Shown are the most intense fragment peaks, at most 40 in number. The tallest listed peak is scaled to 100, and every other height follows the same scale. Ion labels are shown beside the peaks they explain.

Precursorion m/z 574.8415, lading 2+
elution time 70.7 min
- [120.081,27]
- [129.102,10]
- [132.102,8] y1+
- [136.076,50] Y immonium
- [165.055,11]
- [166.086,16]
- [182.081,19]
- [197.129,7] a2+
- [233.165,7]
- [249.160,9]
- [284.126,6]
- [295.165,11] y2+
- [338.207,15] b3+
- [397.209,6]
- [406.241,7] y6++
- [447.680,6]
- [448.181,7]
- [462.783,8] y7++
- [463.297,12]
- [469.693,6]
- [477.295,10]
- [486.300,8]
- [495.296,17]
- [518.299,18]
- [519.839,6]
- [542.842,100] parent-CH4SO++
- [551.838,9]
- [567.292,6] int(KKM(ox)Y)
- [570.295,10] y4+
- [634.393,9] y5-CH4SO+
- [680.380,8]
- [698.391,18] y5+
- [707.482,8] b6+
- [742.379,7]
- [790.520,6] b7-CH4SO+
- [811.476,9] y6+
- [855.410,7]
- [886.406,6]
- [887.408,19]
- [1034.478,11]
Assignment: (pyro)-QLLLKKM(ox)YL
Conf.: confident, 99%
Modifications: cyclisation to pyroglutamate on the N-terminus and oxidation on M7 | Calculated mass: 1147.6675 Da | Organism: Homo sapiens | Residues the ladder does not order: Q1-L2

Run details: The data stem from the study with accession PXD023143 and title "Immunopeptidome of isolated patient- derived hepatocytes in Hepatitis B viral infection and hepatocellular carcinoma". The sample analysed here came from Homo sapiens. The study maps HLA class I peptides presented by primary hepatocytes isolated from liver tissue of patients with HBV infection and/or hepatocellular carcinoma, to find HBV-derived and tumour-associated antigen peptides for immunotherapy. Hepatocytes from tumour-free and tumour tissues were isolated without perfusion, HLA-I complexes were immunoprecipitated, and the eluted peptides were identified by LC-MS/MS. Experimental condition: extract: HLA-I bound peptides (immunoprecipitation). No protease digestion was performed before the peptides were measured. For these measurements the instrument was Orbitrap Fusion Lumos and fragmentation was done by HCD.